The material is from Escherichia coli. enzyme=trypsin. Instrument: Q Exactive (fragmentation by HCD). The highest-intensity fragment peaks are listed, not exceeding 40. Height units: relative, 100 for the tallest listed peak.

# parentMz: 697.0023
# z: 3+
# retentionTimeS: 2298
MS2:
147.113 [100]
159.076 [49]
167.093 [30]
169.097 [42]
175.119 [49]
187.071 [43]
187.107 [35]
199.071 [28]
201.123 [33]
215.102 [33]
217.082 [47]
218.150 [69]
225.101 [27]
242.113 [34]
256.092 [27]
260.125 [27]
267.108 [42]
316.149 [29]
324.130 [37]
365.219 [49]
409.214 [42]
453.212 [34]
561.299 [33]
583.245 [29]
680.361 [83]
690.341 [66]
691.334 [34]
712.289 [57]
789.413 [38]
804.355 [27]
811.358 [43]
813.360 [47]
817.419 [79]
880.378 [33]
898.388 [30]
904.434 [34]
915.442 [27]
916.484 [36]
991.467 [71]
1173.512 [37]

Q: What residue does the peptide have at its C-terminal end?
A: Lysine, i.e. K.

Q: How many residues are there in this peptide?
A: The peptide is 18 residues long.

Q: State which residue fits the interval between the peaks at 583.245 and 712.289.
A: It works out to 129.044, which fits glutamate (E) (residue mass 129.043).

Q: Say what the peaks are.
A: 147.113 y(1), 218.150 y(2), 365.219 y(3), 680.361 y(6), 817.419 y(7), 409.214 y(7)++, 916.484 y(8), 915.442 y(16)++, 159.076 b(1), 260.125 b(2), 583.245 b(5), 712.289 b(6), 811.358 b(7), 898.388 b(8), 1173.512 b(10), 813.360 b(14)++, 201.123 y(2)-NH3, 242.113 b(2)-H2O, 880.378 b(8)-H2O, 804.355 b(14)-H2O++, 691.334 parent-NH3+++, 169.097 internal VS-H2O, 187.071 internal GE, 187.107 internal VS, 199.071 internal SE-H2O, 217.082 internal SE, 267.108 internal EH, 316.149 internal EVS, 324.130 internal GEH, 453.212 internal HEVS

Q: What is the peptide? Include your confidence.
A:
- [Carbamidomethyl]-TTGEHEVSFQVHSEVFAK (confidence 85%)

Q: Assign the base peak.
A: What appears at m/z 147.113 is y(1), namely the last residue (K), charge 1+.

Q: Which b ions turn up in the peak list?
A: b1, b2, b5, b6, b7, b8, b10 and b14.

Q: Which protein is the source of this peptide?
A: Large ribosomal subunit protein bL9 (rplI, P0A7R3), residues 124 to 141.